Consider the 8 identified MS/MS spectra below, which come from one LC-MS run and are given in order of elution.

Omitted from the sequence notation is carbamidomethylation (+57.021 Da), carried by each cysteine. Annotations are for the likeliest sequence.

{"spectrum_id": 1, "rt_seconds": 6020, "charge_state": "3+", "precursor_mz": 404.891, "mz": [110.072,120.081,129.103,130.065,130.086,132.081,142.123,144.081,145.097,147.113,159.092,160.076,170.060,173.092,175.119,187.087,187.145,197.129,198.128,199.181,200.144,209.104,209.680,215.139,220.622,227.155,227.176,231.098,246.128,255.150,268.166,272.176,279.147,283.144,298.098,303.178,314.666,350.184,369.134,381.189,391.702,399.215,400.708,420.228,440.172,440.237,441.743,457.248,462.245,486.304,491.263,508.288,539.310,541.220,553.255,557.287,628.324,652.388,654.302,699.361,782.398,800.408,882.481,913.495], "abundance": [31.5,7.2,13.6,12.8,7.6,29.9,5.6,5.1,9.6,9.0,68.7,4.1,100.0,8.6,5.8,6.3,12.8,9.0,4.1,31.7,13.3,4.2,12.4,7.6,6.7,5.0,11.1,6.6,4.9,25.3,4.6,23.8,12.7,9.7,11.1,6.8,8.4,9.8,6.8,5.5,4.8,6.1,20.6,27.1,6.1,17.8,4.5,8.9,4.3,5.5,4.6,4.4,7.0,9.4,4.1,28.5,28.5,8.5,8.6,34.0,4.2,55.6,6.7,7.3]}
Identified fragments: 147.113 y1+, 420.228 y3+, 557.287 y4+, 279.147 y4++, 628.324 y5+, 314.666 y5++, 699.361 y6+, 350.184 y6++, 800.408 y7+, 400.708 y7++, 913.495 y8+, 457.248 y8++, 129.103 y1-H2O+, 130.086 y1-NH3+, 782.398 y7-H2O+, 391.702 y7-H2O++, 272.176 a2+, 399.215 p-NH3+++, 145.097 int(TA-CO), 173.092 int(TA), 187.145 int(LT-CO), 197.129 int(LT-H2O), 199.181 int(LL-CO), 209.104 int(AH), 215.139 int(LT), 227.176 int(LL), 298.098 int(HC), 369.134 int(AHC), 381.189 int(TAAH), 440.172 int(AAHC), 110.072 immonium H, 159.092 immonium W
Putative IDs:
* WLLTAAHCLK: 99%
Molecular formula: C56H89N15O13S; Explained intensity: 60%

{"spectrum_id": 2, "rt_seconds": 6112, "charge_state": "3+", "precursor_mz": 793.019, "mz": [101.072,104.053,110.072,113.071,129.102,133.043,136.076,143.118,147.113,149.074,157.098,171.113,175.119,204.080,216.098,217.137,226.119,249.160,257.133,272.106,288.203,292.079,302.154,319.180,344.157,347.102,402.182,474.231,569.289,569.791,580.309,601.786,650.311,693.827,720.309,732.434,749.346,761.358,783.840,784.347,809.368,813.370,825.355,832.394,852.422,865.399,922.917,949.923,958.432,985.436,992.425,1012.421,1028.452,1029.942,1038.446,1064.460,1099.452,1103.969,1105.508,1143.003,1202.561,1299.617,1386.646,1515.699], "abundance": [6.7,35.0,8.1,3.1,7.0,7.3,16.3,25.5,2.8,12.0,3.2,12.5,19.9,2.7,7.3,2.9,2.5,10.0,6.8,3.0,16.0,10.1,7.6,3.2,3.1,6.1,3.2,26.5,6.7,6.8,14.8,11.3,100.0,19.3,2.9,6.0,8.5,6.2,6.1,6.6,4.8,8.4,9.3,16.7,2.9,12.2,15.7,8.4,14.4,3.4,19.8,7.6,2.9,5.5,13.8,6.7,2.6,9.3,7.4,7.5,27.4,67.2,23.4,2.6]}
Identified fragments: 175.119 y1+, 288.203 y2+, 580.309 y4+, 832.394 y6+, 992.425 y7+, 1105.508 y8+, 1202.561 y9+, 601.786 y9++, 1299.617 y10+, 650.311 y10++, 1386.646 y11+, 693.827 y11++, 865.399 y14++, 922.917 y15++, 958.432 y16++, 1038.446 y17++, 1103.969 y18++, 171.113 b2+, 302.154 b3+, 749.346 y12-NH3++, 813.370 y13-NH3++, 949.923 y16-NH3++, 1029.942 y17-NH3++, 143.118 a2+, 216.098 int(SQ), 292.079 int(MC), 344.157 int(SQQ), 347.102 int(CAN[Deamidated]), 720.309 int(PPLCHD), 101.072 immonium Q, 104.053 immonium M, 110.072 immonium H, 133.043 immonium C(cam), 136.076 immonium Y
Putative IDs:
* GLMCAN[Deamidated]SQQSPPLCHDYELR: 90%
* GLMCANSQQ[Deamidated]SPPLCHDYELR: 5%
Too few site-determining ions to place the modification firmly.
Molecular formula: C98H153N29O34S3; Explained intensity: 77%

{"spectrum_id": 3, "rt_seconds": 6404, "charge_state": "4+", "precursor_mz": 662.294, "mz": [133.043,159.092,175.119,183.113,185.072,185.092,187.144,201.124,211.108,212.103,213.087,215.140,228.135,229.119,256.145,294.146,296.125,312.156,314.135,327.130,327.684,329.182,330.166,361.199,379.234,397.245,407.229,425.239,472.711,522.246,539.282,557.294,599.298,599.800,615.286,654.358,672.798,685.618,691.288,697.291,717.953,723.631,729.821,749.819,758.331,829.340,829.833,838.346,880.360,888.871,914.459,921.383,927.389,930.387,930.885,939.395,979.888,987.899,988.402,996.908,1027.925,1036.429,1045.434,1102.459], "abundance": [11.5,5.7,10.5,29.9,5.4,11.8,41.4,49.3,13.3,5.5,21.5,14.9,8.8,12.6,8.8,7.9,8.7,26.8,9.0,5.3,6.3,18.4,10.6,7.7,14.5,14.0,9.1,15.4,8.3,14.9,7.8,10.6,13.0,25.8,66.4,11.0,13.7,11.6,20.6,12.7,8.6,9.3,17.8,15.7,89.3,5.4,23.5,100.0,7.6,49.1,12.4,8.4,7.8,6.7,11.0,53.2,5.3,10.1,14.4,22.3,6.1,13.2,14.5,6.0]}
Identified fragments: 175.119 y1+, 361.199 y2+, 327.684 y4++, 729.821 y10++, 758.331 y11++, 838.346 y12++, 888.871 y13++, 939.395 y14++, 996.908 y15++, 1045.434 y16++, 697.291 y16+++, 1102.459 y17++, 229.119 b2+, 330.166 b3+, 557.294 b5+, 749.819 y11-NH3++, 829.340 y12-H2O++, 829.833 y12-NH3++, 880.360 y13-NH3++, 930.387 y14-H2O++, 930.885 y14-NH3++, 987.899 y15-H2O++, 988.402 y15-NH3++, 1036.429 y16-H2O++, 211.108 b2-H2O+, 312.156 b3-H2O+, 425.239 b4-H2O+, 539.282 b5-H2O+, 201.124 a2+, 185.092 int(PD-CO), 187.144 int(TI-CO), 212.103 int(NP), 213.087 int(PD), 215.140 int(TI), 228.135 int(IN), 296.125 int(PDT-H2O), 314.135 int(PDT), 327.130 int(NPD), 329.182 int(TIN), 133.043 immonium C(cam), 159.092 immonium W
Putative IDs:
* EVTINPDTTCGN[Deamidated]DWVCEHRWR: 98%
Molecular formula: C111H164N34O38S2; Explained intensity: 71%

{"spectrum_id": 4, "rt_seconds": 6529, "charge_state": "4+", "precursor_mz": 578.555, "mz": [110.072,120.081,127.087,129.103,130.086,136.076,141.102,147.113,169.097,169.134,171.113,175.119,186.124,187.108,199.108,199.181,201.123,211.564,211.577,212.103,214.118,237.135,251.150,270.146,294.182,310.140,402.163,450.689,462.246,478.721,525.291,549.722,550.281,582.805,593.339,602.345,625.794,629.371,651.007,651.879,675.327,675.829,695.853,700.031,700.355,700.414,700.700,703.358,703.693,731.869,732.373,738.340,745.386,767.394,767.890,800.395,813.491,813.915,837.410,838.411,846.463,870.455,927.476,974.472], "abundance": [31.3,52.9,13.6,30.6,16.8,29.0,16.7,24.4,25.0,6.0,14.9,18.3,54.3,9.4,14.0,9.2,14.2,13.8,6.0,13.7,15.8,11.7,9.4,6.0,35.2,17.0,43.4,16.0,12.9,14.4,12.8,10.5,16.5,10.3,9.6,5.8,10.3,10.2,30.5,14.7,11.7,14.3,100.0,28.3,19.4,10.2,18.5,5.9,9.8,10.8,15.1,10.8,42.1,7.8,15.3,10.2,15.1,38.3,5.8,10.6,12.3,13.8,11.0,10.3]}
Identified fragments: 175.119 y1+, 525.291 y9++, 582.805 y10++, 695.853 y12++, 745.386 y13++, 813.915 y14++, 870.455 y15++, 927.476 y16++, 651.007 y17+++, 700.031 y18+++, 214.118 b2+, 186.124 a2+, 212.103 int(PN), 237.135 int(HV), 251.150 int(LH), 462.246 int(PNLH), 110.072 immonium H, 120.081 immonium F
Putative IDs:
* NVFPNLHVPEDRPGWHGAIR: 98%
Molecular formula: C105H155N33O27; Explained intensity: 43%

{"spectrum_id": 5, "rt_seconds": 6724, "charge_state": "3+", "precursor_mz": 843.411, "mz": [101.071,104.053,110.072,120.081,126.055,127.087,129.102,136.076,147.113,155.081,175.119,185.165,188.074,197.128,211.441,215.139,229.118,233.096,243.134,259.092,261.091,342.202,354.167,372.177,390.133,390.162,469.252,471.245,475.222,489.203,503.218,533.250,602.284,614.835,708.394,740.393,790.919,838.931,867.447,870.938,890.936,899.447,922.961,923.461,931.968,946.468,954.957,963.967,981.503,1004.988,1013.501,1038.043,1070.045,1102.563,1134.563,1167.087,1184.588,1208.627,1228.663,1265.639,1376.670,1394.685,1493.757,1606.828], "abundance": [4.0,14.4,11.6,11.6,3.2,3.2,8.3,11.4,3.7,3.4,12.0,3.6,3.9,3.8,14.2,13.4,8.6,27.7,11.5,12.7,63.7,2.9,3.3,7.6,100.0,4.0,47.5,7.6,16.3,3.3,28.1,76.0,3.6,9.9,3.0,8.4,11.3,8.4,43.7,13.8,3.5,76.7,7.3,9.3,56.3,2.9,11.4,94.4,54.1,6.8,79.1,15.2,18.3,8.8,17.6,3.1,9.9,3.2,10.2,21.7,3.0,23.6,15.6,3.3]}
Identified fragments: 175.119 y1+, 533.250 y4+, 740.393 y13++, 790.919 y14++, 870.938 y15++, 899.447 y16++, 963.967 y17++, 1013.501 y18++, 1070.045 y19++, 1134.563 y20++, 261.091 b2+, 390.133 b3+, 503.218 b4+, 602.284 b5+, 469.252 y4-CH4SO+, 708.394 y13-CH4SO++, 867.447 y16-CH4SO++, 890.936 y16-NH3++, 954.957 y17-H2O++, 981.503 y18-CH4SO++, 1004.988 y18-NH3++, 1038.043 y19-CH4SO++, 1102.563 y20-CH4SO++, 931.968 b17-H2O++, 233.096 a2+, 475.222 a4+, 215.139 int(EI-CO), 229.118 int(VE), 243.134 int(EI), 259.092 int(EE), 342.202 int(EIV), 354.167 int(EEI-H2O), 372.177 int(EEI), 471.245 int(EEIV), 104.053 immonium M, 110.072 immonium H
Putative IDs:
* MEEIVEGCTGALHILARDPM[Oxidation]NR: 90%
Molecular formula: C104H174N32O35S3; Explained intensity: 82%

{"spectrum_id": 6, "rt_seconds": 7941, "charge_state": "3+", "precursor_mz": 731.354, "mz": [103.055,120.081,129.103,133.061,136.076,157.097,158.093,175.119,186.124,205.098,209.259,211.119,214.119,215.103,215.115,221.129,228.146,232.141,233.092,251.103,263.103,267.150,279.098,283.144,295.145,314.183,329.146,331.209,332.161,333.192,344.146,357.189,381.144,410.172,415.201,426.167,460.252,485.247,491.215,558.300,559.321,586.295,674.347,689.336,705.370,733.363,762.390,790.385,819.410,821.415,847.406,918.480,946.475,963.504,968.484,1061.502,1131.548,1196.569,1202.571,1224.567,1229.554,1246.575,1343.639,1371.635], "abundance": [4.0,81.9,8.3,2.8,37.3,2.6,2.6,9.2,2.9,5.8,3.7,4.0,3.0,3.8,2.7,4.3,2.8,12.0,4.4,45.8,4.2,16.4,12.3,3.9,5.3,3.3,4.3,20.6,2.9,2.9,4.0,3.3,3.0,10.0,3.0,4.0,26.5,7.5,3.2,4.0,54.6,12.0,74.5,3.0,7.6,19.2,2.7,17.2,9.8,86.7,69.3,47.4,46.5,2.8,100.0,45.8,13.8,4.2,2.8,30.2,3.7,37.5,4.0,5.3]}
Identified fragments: 175.119 y1+, 232.141 y2+, 331.209 y3+, 460.252 y4+, 559.321 y5+, 674.347 y6+, 821.415 y7+, 968.484 y8+, 1131.548 y9+, 1246.575 y10+, 228.146 b2+, 357.189 b3+, 485.247 b4+, 586.295 b5+, 733.363 b6+, 790.385 b7+, 847.406 b8+, 946.475 b9+, 1061.502 b10+, 1224.567 b11+, 1371.635 b12+, 158.093 y1-NH3+, 215.115 y2-NH3+, 314.183 y3-NH3+, 1229.554 y10-NH3+, 211.119 b2-NH3+, 415.201 b8-H2O++, 558.300 a5+, 705.370 a6+, 762.390 a7+, 819.410 a8+, 918.480 a9+, 1196.569 a11+, 1343.639 a12+, 129.103 int(GV-CO), 157.097 int(GV), 205.098 int(FG), 214.119 int(GGV), 215.103 int(VN[Deamidated]), 251.103 int(N[Deamidated]Y-CO), 263.103 int(FD), 267.150 int(FF-CO), 279.098 int(N[Deamidated]Y), 295.145 int(FF), 329.146 int(GGVN[Deamidated]), 344.146 int(DVE), 410.172 int(FFD), 426.167 int(N[Deamidated]YF), 491.215 int(FDVE), 120.081 immonium F, 136.076 immonium Y
Putative IDs:
* AREQTFGGVN[Deamidated]YFFDVEVGR: 99%
Molecular formula: C99H142N26O31; Explained intensity: 96%

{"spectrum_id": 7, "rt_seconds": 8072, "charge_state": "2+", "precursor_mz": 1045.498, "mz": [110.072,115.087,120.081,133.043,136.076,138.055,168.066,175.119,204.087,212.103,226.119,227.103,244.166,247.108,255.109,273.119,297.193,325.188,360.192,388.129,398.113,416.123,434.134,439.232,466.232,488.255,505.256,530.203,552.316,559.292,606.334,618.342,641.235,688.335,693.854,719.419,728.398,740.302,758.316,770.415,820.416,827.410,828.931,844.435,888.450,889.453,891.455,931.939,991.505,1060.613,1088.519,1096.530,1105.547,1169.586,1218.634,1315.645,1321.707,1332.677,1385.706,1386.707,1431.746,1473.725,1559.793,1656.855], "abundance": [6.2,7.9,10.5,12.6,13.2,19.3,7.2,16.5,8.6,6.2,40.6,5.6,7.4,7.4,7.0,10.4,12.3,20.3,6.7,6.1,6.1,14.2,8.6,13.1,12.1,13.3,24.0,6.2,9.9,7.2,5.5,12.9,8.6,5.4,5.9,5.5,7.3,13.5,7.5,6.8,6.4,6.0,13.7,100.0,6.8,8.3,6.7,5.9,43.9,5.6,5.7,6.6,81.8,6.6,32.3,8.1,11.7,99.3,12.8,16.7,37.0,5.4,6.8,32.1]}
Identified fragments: 175.119 y1+, 505.256 y4+, 618.342 y5+, 844.435 y7+, 991.505 y8+, 1105.547 y9+, 1218.634 y10+, 1332.677 y11+, 1431.746 y12+, 1559.793 y13+, 1656.855 y14+, 828.931 y14++, 434.134 b4+, 758.316 b7+, 827.410 y7-NH3+, 1088.519 y9-NH3+, 1315.645 y11-NH3+, 820.416 y14-NH3++, 416.123 b4-H2O+, 641.235 b6-H2O+, 740.302 b7-H2O+, 226.119 int(PQ), 227.103 int(PQ[Deamidated]), 325.188 int(PQV), 439.232 int(PQVN), 552.316 int(PQVNI), 120.081 immonium F, 133.043 immonium C(cam)
Putative IDs:
* EGSCPQVNINFPQ[Deamidated]LGLCR: 99%
Molecular formula: C88H140N26O29S2; Explained intensity: 70%

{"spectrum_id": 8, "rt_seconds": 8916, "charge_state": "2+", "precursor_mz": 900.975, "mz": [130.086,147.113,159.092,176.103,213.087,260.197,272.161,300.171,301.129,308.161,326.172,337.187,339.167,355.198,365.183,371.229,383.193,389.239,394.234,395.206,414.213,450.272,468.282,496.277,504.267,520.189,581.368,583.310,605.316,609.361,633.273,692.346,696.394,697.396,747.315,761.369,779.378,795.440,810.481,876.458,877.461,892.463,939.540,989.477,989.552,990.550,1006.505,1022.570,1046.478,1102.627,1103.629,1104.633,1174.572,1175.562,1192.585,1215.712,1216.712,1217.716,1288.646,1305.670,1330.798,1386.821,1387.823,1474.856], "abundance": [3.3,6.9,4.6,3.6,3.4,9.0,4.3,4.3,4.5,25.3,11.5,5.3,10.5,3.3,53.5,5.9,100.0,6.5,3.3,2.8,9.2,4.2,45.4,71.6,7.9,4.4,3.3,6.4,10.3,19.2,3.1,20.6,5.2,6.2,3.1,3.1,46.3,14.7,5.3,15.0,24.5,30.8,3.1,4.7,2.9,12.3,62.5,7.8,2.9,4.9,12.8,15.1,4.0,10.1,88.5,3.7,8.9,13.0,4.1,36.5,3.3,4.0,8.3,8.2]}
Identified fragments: 147.113 y1+, 260.197 y2+, 389.239 y3+, 504.267 y4+, 605.316 y5+, 692.346 y6+, 779.378 y7+, 892.463 y8+, 1006.505 y9+, 1192.585 y10+, 1305.670 y11+, 326.172 b3+, 383.193 b4+, 496.277 b5+, 609.361 b6+, 795.440 b7+, 1022.570 b9+, 130.086 y1-NH3+, 371.229 y3-H2O+, 761.369 y7-H2O+, 989.477 y9-NH3+, 1174.572 y10-H2O+, 1175.562 y10-NH3+, 1288.646 y11-NH3+, 308.161 b3-H2O+, 365.183 b4-H2O+, 355.198 a4+, 468.282 a5+, 581.368 a6+, 272.161 int(LTG), 300.171 int(LW), 301.129 int(WN), 414.213 int(LWN), 159.092 immonium W
Putative IDs:
* [Gln->pyro-Glu]-QLTGLLWNLSSTDELK: 99%
Molecular formula: C81H129N19O27; Explained intensity: 78%
Apparently also in the isolation window: DPLSGLLLLPAALEGYR/2 at m/z 899.51, with 213.087 b2+, 395.206 y3+, 583.310 b6+, 696.394 b7+, 876.458 y8+, 1102.627 y10+, 1215.712 y11+

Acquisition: Origin (species): Homo sapiens. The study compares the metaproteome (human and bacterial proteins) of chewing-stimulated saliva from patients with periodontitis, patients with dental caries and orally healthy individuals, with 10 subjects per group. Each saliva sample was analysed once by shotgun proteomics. The sample: material: stimulated saliva; extract: LysC and trypsin digest; method: nano-LC C18 reversed phase, Q Exactive HF, top12 DDA HCD. The proteins underwent trypsin digestion. The method of fragmentation was HCD.